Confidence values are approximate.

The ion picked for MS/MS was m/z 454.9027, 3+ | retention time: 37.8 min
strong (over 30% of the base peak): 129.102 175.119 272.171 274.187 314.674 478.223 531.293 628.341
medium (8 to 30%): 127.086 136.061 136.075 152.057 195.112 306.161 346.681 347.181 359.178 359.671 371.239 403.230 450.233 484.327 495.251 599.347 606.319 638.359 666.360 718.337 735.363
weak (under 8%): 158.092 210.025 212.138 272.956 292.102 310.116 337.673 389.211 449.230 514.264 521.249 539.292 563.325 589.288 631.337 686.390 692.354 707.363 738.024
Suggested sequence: [+43.0058]-RFMKEPQEVR (0.85)
Mods: carbamylation on the N-terminus; Formula: C58H95N19O17S; Calculated monoisotopic mass: 1361.6874 Da; Mass error: -0.8 ppm; Cleavages seen: 8 of 9; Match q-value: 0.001; Measured neutral mass: 1361.686 Da
Fragment assignments: 175.12 [y1], 274.19 [y2], 403.23 [y3], 531.29 [y4], 628.34 [y5], 314.67 [y5²⁺], 347.18 [b2], 478.22 [b3], 606.32 [b4], 735.36 [b5], 158.09 [y1-NH3], 514.26 [y4-NH3], 306.16 [y5-NH3²⁺], 589.29 [b4-NH3], 718.34 [b5-NH3], 359.18 [b5-H2O²⁺], 359.67 [b5-NH3²⁺], 450.23 [a3], 707.36 [a5], 449.23 [parent-NH3³⁺]

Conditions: The protein sample was treated with trypsin for digestion. Run on Q Exactive Plus.